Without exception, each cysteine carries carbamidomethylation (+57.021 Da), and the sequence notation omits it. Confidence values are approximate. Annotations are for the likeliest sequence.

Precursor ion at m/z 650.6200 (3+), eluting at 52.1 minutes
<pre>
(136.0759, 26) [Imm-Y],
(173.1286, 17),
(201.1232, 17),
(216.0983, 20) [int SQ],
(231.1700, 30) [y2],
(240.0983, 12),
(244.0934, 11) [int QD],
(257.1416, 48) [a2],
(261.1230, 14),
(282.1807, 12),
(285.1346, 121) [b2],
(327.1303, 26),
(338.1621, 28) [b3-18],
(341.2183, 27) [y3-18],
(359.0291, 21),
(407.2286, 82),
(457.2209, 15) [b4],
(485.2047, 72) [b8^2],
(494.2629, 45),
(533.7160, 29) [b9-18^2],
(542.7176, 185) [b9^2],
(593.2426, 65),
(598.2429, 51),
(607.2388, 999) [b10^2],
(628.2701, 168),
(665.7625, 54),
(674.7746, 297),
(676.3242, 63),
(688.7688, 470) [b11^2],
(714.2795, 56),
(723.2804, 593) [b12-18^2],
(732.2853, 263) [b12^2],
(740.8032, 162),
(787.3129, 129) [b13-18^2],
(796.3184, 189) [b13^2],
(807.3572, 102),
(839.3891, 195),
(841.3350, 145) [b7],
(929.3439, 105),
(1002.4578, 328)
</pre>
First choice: HFATSCHQDEYSQQIV - high
Modified residues: only the fixed ones; Formula: C83H120N24O29S; Theoretical neutral mass: 1948.8374 Da; Error: +0.4 ppm; Protein's organism: Homo sapiens; Neutral mass: 1948.838 Da; Termini: one end was not made by the enzyme; Order not shown by the fragments: H1-F2, A3-T4, S5-H7, I15-V16

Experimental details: The sample derives from Homo sapiens. Recorded for this sample: clinical group: ovarian cancer metastasis; extract: ECM enrichment, urea solubilization, trypsin digest. The enzyme used for digestion was trypsin. Measurements were performed with Q Exactive as the instrument.